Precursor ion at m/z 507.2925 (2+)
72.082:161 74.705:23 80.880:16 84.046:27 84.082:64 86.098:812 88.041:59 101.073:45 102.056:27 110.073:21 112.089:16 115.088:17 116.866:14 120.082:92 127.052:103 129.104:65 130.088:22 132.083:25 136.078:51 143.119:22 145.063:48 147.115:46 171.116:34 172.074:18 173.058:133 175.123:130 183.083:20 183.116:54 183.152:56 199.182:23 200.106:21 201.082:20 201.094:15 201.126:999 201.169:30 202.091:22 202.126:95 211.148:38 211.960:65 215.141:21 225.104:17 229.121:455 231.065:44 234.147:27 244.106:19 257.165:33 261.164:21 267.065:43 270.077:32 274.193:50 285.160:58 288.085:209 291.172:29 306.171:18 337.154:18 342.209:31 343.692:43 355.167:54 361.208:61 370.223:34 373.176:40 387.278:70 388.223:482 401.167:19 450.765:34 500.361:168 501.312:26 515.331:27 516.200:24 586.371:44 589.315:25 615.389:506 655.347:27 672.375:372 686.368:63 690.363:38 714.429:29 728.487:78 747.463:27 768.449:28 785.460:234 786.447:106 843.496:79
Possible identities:
#1 DLLGNLPGSK - 99%
Precursor error: +14.9 ppm; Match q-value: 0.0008; Protein's organism: Homo sapiens; Precursor neutral mass: 1012.570 Da; Cleavage: one end was not made by the enzyme; Order not fixed by the main ion series: D1-L2, G4-N5
Annotated peaks:
y1	147.115
y2	234.147
y3	291.172
y4	388.223
y5	501.312
y7	672.375
y8	785.460
b2	229.121
b3	342.209
y1-H2O	129.104
y1-NH3	130.088
y7-NH3	655.347
y8-NH3	768.449
a1	88.041
a2	201.126
int. GS-H2O	127.052
int. LG-CO	143.119
int. GS	145.063
int. LG	171.116
int. GN	172.074
int. LP-CO	183.152
int. LP	211.148
int. LGN	285.160
Imm-K-NH3	84.082
Imm-L/I	86.098

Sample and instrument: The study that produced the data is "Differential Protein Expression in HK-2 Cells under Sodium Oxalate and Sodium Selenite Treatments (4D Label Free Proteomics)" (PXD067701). Sample species: Homo sapiens. Experimental condition: strain: HK-2; material: cells; treatment: sodium oxalate. Protease used: trypsin. MS/MS on Q Exactive, fragmentation by HCD.